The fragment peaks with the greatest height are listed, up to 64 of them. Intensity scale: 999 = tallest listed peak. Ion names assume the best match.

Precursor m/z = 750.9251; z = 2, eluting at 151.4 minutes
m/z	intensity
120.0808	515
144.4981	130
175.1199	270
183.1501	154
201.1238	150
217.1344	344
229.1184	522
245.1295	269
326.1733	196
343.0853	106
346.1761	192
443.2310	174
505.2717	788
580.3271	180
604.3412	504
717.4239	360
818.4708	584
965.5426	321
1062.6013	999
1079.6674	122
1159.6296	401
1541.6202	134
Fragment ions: immonium F 120.0808, y1+ 175.1199, a2+ 201.1238, int(PF-CO) 217.1344, b2+ 229.1184, int(PF) 245.1295, int(DLP) 326.1733, int(PFT) 346.1761, int(PPFT) 443.2310, y5+ 505.2717, y11++ 580.3271, y6+ 604.3412, y7+ 717.4239, y8+ 818.4708, y9+ 965.5426, y10+ 1062.6013
Best hit: IDLPPFTLVGATTR
ID confidence: very strong
PTMs: none
Theoretical neutral mass: 1499.8348 Da
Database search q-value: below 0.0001
Taxon: Proteus mirabilis
Measured neutral mass: 1499.836 Da

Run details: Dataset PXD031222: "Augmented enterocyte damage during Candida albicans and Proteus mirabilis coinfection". Organisms in this study: Candida albicans and Proteus mirabilis HI4320. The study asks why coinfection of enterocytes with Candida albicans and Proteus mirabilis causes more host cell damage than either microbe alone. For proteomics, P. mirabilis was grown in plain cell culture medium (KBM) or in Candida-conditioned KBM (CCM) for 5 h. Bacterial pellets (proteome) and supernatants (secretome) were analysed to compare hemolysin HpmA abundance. Sample details: strain: HI4320; medium: KBM cell culture medium; treatment: none (unconditioned medium); time: 5 h. The proteins underwent trypsin digestion. Which instrument? Q Exactive HF.